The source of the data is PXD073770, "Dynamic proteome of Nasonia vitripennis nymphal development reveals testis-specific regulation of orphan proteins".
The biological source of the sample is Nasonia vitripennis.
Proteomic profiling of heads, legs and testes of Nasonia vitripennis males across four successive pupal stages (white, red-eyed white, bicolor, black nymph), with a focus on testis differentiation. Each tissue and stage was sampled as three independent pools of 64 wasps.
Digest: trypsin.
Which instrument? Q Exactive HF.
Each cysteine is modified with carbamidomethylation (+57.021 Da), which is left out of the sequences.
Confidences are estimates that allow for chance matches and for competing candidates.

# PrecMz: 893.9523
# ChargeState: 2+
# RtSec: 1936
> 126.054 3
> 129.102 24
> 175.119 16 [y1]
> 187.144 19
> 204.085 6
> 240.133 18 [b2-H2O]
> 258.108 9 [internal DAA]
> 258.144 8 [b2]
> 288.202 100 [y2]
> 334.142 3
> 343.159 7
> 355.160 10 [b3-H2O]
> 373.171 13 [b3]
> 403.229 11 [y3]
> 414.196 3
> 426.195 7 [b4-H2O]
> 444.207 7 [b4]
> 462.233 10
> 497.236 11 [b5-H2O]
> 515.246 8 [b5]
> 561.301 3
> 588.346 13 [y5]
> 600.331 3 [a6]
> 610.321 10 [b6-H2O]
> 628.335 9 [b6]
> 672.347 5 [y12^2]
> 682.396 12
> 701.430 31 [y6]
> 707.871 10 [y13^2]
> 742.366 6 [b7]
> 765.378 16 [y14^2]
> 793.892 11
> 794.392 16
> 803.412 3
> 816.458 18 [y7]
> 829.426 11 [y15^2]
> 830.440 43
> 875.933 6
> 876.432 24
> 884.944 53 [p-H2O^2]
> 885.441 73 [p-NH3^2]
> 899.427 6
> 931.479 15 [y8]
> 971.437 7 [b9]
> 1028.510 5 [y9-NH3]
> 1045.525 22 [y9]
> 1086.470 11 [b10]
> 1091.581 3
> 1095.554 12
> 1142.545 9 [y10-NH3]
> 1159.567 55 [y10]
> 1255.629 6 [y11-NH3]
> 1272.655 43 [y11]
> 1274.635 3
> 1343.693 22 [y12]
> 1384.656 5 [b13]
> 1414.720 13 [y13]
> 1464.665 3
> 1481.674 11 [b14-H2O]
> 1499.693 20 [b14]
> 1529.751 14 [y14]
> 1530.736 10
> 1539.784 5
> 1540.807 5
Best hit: EKDAALNNDDLGKDLR, probability 99%
Mods: none | Monoisotopic mass: 1785.8857 Da | Matched intensity: 75% | Bonds covered: 14 of 15 | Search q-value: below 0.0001